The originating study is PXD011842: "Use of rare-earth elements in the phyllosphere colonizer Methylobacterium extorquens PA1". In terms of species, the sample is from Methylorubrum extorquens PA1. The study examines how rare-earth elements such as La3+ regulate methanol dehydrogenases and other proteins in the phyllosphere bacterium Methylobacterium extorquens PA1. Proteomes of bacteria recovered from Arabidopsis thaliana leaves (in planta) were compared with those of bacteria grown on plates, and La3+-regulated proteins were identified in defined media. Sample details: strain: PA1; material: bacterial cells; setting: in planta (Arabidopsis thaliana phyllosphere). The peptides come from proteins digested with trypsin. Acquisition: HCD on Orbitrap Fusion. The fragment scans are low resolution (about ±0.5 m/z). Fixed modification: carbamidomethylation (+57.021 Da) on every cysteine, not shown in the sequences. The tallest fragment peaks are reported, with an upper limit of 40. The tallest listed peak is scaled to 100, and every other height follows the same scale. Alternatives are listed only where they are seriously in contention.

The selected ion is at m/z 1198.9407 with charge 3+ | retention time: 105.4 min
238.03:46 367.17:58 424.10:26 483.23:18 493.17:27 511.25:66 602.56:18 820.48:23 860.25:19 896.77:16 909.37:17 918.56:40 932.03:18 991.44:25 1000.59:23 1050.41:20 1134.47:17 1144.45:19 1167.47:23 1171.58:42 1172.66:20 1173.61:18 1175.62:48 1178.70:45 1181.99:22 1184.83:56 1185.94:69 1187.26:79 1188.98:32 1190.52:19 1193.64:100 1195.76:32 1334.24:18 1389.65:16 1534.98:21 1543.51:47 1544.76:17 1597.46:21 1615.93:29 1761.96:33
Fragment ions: none made
Suggested sequence: none found
Observed mass: 3593.800 Da